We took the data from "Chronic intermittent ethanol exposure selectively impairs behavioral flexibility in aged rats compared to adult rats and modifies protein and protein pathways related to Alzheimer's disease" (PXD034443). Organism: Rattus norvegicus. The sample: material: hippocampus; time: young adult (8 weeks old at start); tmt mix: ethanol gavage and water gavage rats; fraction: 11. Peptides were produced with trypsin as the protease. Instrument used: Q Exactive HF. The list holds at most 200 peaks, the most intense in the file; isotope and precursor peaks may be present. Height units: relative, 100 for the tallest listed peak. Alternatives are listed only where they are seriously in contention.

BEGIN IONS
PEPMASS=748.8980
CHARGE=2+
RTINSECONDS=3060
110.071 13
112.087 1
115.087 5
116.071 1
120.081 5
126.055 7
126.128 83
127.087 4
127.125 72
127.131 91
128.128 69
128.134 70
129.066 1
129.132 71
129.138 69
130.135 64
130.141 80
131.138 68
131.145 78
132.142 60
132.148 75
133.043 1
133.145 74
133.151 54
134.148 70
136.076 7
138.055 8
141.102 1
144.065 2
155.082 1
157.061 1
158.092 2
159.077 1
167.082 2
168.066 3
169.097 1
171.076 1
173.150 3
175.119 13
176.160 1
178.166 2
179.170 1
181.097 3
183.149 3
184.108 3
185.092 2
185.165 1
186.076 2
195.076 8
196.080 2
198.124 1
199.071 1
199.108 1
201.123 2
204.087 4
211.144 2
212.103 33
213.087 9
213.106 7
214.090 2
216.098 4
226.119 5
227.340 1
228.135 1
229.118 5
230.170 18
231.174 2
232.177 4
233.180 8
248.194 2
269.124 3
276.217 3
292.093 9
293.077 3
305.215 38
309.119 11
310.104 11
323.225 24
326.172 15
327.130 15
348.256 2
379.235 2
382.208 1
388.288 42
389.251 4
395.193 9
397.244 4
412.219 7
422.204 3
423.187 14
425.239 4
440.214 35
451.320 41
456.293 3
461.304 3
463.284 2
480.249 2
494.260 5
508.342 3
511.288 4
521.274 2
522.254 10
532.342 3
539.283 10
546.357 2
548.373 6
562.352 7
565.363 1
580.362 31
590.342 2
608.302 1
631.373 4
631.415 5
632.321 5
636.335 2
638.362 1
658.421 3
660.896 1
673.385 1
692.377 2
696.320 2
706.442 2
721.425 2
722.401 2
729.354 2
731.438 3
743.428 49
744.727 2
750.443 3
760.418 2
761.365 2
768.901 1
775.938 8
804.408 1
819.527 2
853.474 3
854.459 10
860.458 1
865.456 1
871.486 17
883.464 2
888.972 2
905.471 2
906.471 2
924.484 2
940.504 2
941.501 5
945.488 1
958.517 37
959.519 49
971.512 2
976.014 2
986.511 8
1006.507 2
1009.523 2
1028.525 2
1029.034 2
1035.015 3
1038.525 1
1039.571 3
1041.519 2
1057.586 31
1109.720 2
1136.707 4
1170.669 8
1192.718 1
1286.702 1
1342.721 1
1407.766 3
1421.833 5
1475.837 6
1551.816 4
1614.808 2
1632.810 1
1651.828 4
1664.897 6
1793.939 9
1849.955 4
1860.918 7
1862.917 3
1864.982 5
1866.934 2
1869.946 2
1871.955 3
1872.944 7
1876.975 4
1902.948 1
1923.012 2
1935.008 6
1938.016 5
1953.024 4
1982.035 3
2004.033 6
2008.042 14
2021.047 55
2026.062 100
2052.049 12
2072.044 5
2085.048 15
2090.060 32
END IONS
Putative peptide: NPDLVSQYEK[+304.2071]
Match confidence: very strong
Alternatives: n/a
PTMs: a TMTpro tag on K10
Share of listed intensity explained: 67%
Backbone bonds with an ion: 8 of 9
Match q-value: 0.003
Residues whose order the peaks leave open: N1-P2
Ions assigned: 451.32 is y1; 580.36 is y2; 743.43 is y3; 871.49 is y4; 958.52 is y5; 1057.59 is y6; 1170.67 is y7; 212.10 is b2; 327.13 is b3; 440.21 is b4; 539.28 is b5; 562.35 is y2-H2O; 853.47 is y4-H2O; 854.46 is y4-NH3; 940.50 is y5-H2O; 1039.57 is y6-H2O; 195.08 is b2-NH3; 309.12 is b3-H2O; 310.10 is b3-NH3; 422.20 is b4-H2O; 423.19 is b4-NH3; 521.27 is b5-H2O; 522.25 is b5-NH3; 608.30 is b6-H2O; 184.11 is a2; 412.22 is a4; 511.29 is a5; 326.17 is int PDL; 425.24 is int PDLV; 136.08 is imm(Y); 305.22 is cleaved tag; 126.13 is reporter ion; 127.13 is reporter ion; 127.13 is reporter ion; 128.13 is reporter ion; 128.13 is reporter ion; 129.13 is reporter ion; 129.14 is reporter ion; 130.14 is reporter ion; 130.14 is reporter ion; 131.14 is reporter ion; 131.15 is reporter ion; 132.14 is reporter ion; 132.15 is reporter ion; 133.15 is reporter ion; 133.15 is reporter ion; 134.15 is reporter ion; 196.08 is b2-NH3 iso1; 213.11 is b2 iso1